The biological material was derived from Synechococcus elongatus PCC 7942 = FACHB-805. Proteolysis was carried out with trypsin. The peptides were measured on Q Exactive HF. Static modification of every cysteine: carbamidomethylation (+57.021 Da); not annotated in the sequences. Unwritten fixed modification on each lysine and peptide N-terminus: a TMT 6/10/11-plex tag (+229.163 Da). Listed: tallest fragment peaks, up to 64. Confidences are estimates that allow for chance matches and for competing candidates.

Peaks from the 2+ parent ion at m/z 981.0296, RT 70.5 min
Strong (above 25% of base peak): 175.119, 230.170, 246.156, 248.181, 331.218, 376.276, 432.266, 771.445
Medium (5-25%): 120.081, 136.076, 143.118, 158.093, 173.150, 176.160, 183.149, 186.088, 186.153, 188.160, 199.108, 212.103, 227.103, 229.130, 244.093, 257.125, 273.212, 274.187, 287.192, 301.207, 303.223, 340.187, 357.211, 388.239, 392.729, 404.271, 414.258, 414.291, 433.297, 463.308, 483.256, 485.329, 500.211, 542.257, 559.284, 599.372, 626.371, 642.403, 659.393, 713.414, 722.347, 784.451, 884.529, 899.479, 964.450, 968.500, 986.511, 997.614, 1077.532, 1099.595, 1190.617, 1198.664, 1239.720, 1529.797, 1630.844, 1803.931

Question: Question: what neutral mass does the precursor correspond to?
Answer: 1960.045 Da, which is the difference m/z − 1.00728 multiplied by 2.

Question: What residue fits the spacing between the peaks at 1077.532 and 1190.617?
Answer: The peaks are 113.085 apart, matching leucine or isoleucine (L/I) with residue mass 113.084.

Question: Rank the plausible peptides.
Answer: TTPLEIIQNYPTDAR [firm, 99%]

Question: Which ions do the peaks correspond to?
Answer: 175.12 -> y1, 246.16 -> y2, 559.28 -> y5, 722.35 -> y6, 964.45 -> y8, 1077.53 -> y9, 1190.62 -> y10, 1529.80 -> y13, 1630.84 -> y14, 331.22 -> b1, 432.27 -> b2, 642.40 -> b4, 771.45 -> b5, 884.53 -> b6, 997.61 -> b7, 1239.72 -> b9, 158.09 -> y1-NH3, 229.13 -> y2-NH3, 542.26 -> y5-NH3, 414.26 -> b2-H2O, 303.22 -> a1, 404.27 -> a2, 340.19 -> internal PLE, 136.08 -> Y immonium, 230.17 -> whole tag